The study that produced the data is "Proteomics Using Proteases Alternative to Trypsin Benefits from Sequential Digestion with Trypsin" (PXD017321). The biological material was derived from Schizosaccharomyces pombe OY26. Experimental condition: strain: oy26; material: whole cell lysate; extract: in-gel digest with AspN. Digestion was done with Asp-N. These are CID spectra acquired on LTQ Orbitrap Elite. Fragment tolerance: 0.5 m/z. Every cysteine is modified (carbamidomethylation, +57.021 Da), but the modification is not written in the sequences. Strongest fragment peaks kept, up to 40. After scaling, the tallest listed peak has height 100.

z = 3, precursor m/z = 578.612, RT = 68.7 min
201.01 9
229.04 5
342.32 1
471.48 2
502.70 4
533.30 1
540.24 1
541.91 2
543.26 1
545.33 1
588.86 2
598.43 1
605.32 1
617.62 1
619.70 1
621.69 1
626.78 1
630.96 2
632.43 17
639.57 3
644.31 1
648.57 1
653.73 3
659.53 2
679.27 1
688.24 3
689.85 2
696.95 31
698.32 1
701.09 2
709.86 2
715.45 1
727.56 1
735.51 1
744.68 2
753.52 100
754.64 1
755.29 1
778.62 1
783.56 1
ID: DILESSFESSKNYKS
Confidence: highly likely, 90%
Matched intensity: 78%; Bond coverage: 4 of 14; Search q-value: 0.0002; Observed mass: 1732.814 Da
Peak assignments: 639.57 = y5 | 632.43 = y11 2+ | 696.95 = y12 2+ | 753.52 = y13 2+ | 502.70 = y13 3+ | 229.04 = b2 | 744.68 = y13-H2O 2+ | 201.01 = a2